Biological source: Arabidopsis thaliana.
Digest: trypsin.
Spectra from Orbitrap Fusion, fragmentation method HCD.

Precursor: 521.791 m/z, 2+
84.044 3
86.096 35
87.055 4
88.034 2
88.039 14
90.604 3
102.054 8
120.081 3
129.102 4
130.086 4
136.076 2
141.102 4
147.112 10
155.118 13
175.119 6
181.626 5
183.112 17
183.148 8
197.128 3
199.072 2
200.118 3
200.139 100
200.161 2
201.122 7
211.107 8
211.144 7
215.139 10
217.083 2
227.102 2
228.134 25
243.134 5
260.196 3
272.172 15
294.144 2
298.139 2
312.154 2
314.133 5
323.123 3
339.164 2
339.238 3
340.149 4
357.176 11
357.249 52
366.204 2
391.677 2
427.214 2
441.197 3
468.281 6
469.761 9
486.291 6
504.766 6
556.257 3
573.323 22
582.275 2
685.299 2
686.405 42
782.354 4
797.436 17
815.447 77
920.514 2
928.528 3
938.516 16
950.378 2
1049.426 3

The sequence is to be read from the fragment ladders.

The precursor appears at m/z 521.791 with charge 2+; its neutral mass is 1041.567 Da.

y ladder, read from the C-terminal end, beginning with water plus a proton (19.018):
y1 147.112: +128.094 = K
y2 260.196: +113.084 = L/I
y3 357.249: +97.053 = P
y4 486.291: +129.042 = E
y5 573.323: +87.032 = S
y6 686.405: +113.082 = L/I
y7 815.447: +129.042 = E
y8 928.528: +113.081 = L/I
Going from the last y ion to the whole peptide (MH+): 114.05 = N

b ions: N-terminus first, starting mass one proton (1.007):
b2 228.134: +227.127 = possibly A + R, or L/I + N, or Q + V (order not shown)
b3 357.176: +129.042 = E

The peptide NLELSEPIK is the match, with a theoretical mass of 1041.571 Da. These steps cannot tell L from I.

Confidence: 0.99
Explained peaks: imm(E-H2O) 84.044, imm(L/I) 86.096, a1 87.055, imm(E) 102.054, y1-H2O 129.102, y1-NH3 130.086, y1 147.112, internal LS-H2O 183.112, internal PI-CO 183.148, internal SE-H2O 199.072, a2 200.139, internal LS 201.122, b2-NH3 211.107, internal PI 211.144, internal LE-CO 215.139, internal SE 217.083, internal EP 227.102, b2 228.134, internal LE 243.134, y2 260.196, internal SEP 314.133, b3-H2O 339.164, y3-H2O 339.238, b3-NH3 340.149, b3 357.176, y3 357.249, y4-H2O 468.281, y4 486.291, y5 573.323, y6 686.405, y7-H2O 797.436, y7 815.447, y8 928.528